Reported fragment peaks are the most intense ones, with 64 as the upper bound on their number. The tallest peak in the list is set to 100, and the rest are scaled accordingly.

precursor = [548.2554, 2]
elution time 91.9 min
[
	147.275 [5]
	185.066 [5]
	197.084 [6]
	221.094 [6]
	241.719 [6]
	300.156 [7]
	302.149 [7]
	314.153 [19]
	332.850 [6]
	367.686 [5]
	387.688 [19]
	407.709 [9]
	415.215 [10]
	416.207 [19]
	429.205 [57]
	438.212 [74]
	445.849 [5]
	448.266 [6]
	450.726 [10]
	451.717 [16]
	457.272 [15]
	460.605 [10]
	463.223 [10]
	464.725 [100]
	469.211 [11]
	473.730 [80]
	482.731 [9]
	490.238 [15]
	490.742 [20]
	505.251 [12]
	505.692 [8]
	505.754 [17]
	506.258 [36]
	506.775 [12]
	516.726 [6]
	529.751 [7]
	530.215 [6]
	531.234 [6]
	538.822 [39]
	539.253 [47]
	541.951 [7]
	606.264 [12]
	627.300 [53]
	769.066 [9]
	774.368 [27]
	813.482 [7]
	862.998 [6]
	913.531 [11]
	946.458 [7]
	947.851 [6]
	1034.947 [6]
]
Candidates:
* DRAFHFTAM (0.99)
Modifications: none
Mass error: -0.5 ppm
Bond coverage: 6 of 8
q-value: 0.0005
Protein: snRNA-activating protein complex subunit 1 (SNAPC1, Q16533)
Protein positions: 132-140
Stretches of unproven order: R2-F4
Fragment annotation:
mz,ion
464.725,b8-H2O^2
473.730,b8^2
438.212,b7^2
429.205,b7-H2O^2
627.300,b5
539.253,precursor-H2O^2
774.368,b6
490.742,y8^2
314.153,b5^2
387.688,b6^2
490.238,b4
606.264,y5
469.211,y4
946.458,b8
221.094,y2

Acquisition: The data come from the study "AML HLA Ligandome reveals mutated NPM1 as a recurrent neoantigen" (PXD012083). Biological source: Homo sapiens. Sample details: material: peripheral blood mononuclear cells; clinical group: acute myeloid leukemia; extract: HLA-bound peptides (immunoprecipitation). Enzyme field: none; sample not digested. Note that fragmentation was by CID.